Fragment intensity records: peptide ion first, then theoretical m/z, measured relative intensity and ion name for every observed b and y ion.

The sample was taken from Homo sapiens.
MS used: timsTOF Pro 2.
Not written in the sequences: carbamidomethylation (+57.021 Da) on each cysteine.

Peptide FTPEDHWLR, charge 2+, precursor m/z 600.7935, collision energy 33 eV
[474.282,52](y3) [590.246,26](b5) [611.341,36](y4) [726.368,41](y5) [855.411,26](y6) [952.464,100](y7) [1053.511,20](y8)

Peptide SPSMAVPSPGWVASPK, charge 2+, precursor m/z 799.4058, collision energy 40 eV
[403.165,37](b4) [474.202,30](b5) [501.303,99](y5) [573.270,48](b6) [670.323,93](b7) [744.404,66](y7) [841.457,55](y8) [928.489,41](y9)
[1025.542,53](y10) [1124.610,100](y11) [1195.647,64](y12) [1196.577,34](b12)

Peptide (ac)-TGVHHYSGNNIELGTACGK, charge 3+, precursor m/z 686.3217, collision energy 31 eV
[364.165,42](y3) [418.203,42](y8(2+)) [435.202,78](y4) [474.745,50](y9(2+)) [498.220,63](b9(2+)) [536.250,41](y5) [555.242,72](b10(2+)) [593.271,74](y6)
[611.784,38](b11(2+)) [676.305,50](b12(2+)) [706.355,54](y7) [732.847,30](b13(2+)) [811.882,44](b15(2+)) [835.398,100](y8) [879.405,20](y16(2+)) [881.390,24](b8)
[927.415,30](b17(2+)) [948.482,48](y9) [957.450,15](y18(2+)) [995.433,20](b9) [1062.525,28](y10) [1109.476,26](b10) [1222.560,12](b11)

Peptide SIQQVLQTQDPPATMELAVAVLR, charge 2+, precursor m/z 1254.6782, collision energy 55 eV
[329.182,37](b3) [387.271,49](y3) [457.241,47](b4) [458.309,46](y4) [556.309,100](b5) [628.414,28](y6) [669.393,32](b6) [741.498,30](y7)
[797.452,36](b7) [870.541,18](y8) [898.499,13](b8) [1001.581,25](y9) [1026.558,17](b9) [1102.629,24](y10) [1141.585,7](b10) [1367.771,11](y13)
[1610.857,35](y15)

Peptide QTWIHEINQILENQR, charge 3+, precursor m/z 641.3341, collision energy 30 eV
[417.220,31](y3) [546.263,57](y4) [575.786,50](b9(2+)) [659.347,100](y5) [772.431,29](y6) [900.490,23](y7) [908.462,28](b7) [1014.533,15](y8)
[1022.505,32](b8) [1150.564,43](b9)

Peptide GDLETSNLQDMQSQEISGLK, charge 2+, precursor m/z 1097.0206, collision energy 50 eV
[404.250,64](y4) [415.182,55](b4) [516.230,88](b5) [517.334,51](y5) [646.377,68](y6) [830.389,42](b8) [861.468,100](y8) [1120.567,55](y10)
[1235.594,72](y11)

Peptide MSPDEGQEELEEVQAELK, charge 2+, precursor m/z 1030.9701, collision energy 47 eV
[316.133,22](b3) [389.239,38](y3) [431.159,39](b4) [460.277,69](y4) [560.202,66](b5) [588.335,73](y5) [617.224,31](b6) [687.404,82](y6)
[745.282,45](b7) [816.446,71](y7) [874.325,59](b8) [945.489,100](y8) [1003.367,43](b9) [1058.573,82](y9) [1116.451,64](b10) [1187.615,27](y10)
[1245.494,17](b11) [1316.658,38](y11) [1374.537,17](b12) [1444.717,17](y12) [1501.738,12](y13)

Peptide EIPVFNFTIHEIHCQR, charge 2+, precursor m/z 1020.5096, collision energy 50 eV
[243.134,84](b2) [586.324,26](b5) [600.267,92](y4) [713.351,100](y5) [842.394,51](y6) [979.453,32](y7) [1193.584,46](y9) [1327.668,18](b11)
[1340.653,32](y10) [1454.696,38](y11)

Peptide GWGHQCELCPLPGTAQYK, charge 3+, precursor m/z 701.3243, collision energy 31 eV
[428.164,35](b7(2+)) [439.243,91](y8(2+)) [564.721,72](b9(2+)) [613.247,88](b10(2+)) [667.341,82](y6) [764.394,84](y7) [974.531,54](y9) [1128.435,100](b9)
[1134.561,70](y10) [1338.572,32](b11)

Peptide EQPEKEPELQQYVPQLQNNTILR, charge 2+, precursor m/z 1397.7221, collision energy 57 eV
[502.335,46](y4) [741.341,52](b6) [858.479,100](y7) [967.437,25](b8) [1196.675,29](y10) [1208.579,28](b10) [1295.743,30](y11) [1458.806,45](y12)
[1598.770,33](b13)